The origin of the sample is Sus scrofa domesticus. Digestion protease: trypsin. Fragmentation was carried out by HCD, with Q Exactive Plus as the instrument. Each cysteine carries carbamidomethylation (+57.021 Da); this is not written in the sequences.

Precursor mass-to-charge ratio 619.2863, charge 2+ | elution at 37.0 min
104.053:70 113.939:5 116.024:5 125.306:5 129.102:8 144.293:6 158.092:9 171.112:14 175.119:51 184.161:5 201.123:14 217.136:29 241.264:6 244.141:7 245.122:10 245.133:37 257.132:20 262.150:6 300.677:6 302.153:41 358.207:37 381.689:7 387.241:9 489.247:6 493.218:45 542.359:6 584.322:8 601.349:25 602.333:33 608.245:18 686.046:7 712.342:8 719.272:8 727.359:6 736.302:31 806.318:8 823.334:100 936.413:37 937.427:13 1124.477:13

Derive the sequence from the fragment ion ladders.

Precursor m/z 619.2863, charge 2+, neutral mass 1236.558 Da.

y ladder as read from the C-terminus, with water plus a proton (19.018) as the base:
y1 175.119: +156.101 = R
y(n) 493.218: +318.099 = residues not identified by this step
y(n) 608.245: +115.027 = D
y(n) 736.302: +128.057 = Q
y(n) 823.334: +87.032 = S
y(n) 936.413: +113.079 = L/I
y(n) 1124.477: +188.064 = possibly G + M, or S + T (order not shown)
Subtracting the last y ion from MH+: 113.09 = L/I

b ions read from the N-terminal end; the starting point is a proton (1.007):
b2 171.112: +170.105 = possibly A + V, or G + L/I (order not shown)
b3 302.153: +131.041 = M

Joining the ladders at b 171.112 and y 1124.477: 57.02 = G

Together the steps give LGMLSQD(318.099 Da)R, with each open stretch written as its mass. L = Leu or Ile.

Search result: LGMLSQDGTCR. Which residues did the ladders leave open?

Gap 318.099 -> GTC(cam) (318.100)
The whole peptide comes to 1236.559 Da, against 1236.558 measured.

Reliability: 99%
Fragment matches: 104.05: imm. M; 158.09: y(1)-NH3; 171.11: b(2); 175.12: y(1); 201.12: int. LS; 217.14: int. ML-CO; 245.13: int. ML; 302.15: b(3); 493.22: y(4); 608.25: y(5); 719.27: y(6)-NH3; 736.30: y(6); 823.33: y(7); 936.41: y(8); 1124.48: y(10)